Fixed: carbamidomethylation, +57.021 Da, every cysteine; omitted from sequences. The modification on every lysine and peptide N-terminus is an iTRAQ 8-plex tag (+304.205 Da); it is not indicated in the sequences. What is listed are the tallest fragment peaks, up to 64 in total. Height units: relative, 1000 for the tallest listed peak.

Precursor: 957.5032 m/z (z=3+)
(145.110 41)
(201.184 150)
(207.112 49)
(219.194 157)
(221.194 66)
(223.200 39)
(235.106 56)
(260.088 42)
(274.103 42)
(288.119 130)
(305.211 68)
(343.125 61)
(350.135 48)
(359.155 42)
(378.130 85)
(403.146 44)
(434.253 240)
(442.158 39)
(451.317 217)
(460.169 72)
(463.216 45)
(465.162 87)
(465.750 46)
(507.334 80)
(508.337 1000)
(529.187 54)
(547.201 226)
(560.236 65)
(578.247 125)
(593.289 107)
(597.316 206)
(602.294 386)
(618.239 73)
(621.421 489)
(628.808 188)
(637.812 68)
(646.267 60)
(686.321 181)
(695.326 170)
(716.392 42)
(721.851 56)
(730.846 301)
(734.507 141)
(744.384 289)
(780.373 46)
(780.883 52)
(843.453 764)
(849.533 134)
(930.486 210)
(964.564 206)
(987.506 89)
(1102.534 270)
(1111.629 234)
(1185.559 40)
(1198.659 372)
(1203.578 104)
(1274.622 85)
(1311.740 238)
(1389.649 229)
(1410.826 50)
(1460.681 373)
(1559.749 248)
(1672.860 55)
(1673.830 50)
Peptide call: EYFVSGDTADAVLSFDDLIGK
Confidence: firm, 99%
PTMs: only the fixed ones; Molecular formula: C116[13C]14H200N28[15N]2O42; Calculated mass: 2869.4847 Da; Precursor error: +1.1 ppm; Explained intensity: 69%; Cleavages seen: 20 of 20; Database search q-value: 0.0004; Measured neutral mass: 2869.488 Da
Assignments: [(207.112, "internal SF-CO"), (235.106, "internal SF"), (260.088, "internal SGD"), (274.103, "internal GDT"), (288.119, "internal DTA"), (305.211, "intact tag"), (350.135, "internal SFD"), (359.155, "internal VSGD"), (378.130, "internal FDD"), (403.146, "internal DTAD"), (434.253, "b1"), (451.317, "y1"), (463.216, "internal LSFD"), (465.162, "internal SFDD"), (508.337, "y2"), (597.316, "b2"), (621.421, "y3"), (716.392, "a3"), (734.507, "y4"), (744.384, "b3"), (843.453, "b4"), (849.533, "y5"), (930.486, "b5"), (964.564, "y6"), (987.506, "b6"), (1102.534, "b7"), (1111.629, "y7"), (1185.559, "b8-H2O"), (1198.659, "y8"), (1203.578, "b8"), (1274.622, "b9"), (1311.740, "y9"), (1389.649, "b10"), (1460.681, "b11"), (1559.749, "b12")]

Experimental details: Organism(s): Phaeodactylum tricornutum. Sample conditions: material: cells. Proteolysis: trypsin. MS instrument: LTQ Orbitrap Velos.